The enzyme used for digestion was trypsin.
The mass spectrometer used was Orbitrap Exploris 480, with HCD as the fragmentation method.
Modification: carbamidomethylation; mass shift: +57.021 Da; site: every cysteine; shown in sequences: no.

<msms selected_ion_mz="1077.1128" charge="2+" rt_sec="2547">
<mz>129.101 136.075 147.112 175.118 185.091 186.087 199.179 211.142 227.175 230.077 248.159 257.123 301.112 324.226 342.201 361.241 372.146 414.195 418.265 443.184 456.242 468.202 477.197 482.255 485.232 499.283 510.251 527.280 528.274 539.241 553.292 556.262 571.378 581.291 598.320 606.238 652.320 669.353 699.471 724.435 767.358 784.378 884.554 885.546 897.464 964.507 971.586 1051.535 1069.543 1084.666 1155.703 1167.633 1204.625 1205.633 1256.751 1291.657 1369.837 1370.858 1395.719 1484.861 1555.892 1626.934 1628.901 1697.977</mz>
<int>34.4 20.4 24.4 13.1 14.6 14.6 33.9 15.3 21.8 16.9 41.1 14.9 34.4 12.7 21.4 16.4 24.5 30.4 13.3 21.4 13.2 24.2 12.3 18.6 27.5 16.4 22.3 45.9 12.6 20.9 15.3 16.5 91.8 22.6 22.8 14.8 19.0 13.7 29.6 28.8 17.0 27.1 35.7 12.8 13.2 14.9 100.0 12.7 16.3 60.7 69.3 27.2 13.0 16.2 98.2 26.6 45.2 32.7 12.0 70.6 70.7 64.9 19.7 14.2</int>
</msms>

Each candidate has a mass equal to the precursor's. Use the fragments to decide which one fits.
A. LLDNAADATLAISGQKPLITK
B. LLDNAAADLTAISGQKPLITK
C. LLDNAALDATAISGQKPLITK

Select B (LLDNAAADLTAISGQKPLITK). A count of matched b and y ions gives 20 for A, 24 for B and 20 for C.

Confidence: very strong
What each peak is:
y9: 971.586
y12: 1256.751
y5: 571.378
y15: 1555.892
y14: 1484.861
y11: 1155.703
y16: 1626.934
y10: 1084.666
b5: 527.280
y13: 1369.837
y2: 248.159
y8: 884.554
DNA internal: 301.112
y1-H2O: 129.101
a2: 199.179
LDNA internal: 414.195
y6: 699.471
b8: 784.378
y1: 147.112
b6: 598.320
b6-NH3: 581.291
b5-NH3: 510.251
b2: 227.175
b3: 342.201
b7-NH3: 652.320
b8-NH3: 767.358
DN internal: 230.077
y3: 361.241
a5: 499.283
b11: 1069.543
PL internal: 211.142
NAA internal: 257.123
NA internal: 186.087
y17: 1697.977
b7: 669.353
b4: 456.242
b9: 897.464
PLI internal: 324.226
b11-H2O: 1051.535